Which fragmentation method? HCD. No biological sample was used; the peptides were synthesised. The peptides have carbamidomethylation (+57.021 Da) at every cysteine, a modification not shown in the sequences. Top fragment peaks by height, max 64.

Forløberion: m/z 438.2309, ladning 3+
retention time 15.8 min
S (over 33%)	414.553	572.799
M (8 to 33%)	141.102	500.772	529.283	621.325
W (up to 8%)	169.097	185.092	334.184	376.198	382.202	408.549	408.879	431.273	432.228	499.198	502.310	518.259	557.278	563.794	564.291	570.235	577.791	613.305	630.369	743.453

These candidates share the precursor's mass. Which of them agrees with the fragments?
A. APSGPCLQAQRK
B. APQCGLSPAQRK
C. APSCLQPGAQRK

A
Matched b and y ions stand at 10 for A, 5 for B and 6 for C.

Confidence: 99%
Assignments:
a2+ 141.102
b2+ 169.097
internal PS 185.092
y10+++ 382.202
y11+++ 414.553
y3+ 431.273
parent-H2O+++ 432.228
internal PSGPC 499.198
y8++ 500.772
y4+ 502.310
y9++ 529.283
y10-H2O++ 563.794
y10-NH3++ 564.291
b6+ 570.235
y10++ 572.799
y11++ 621.325
y5+ 630.369
y6+ 743.453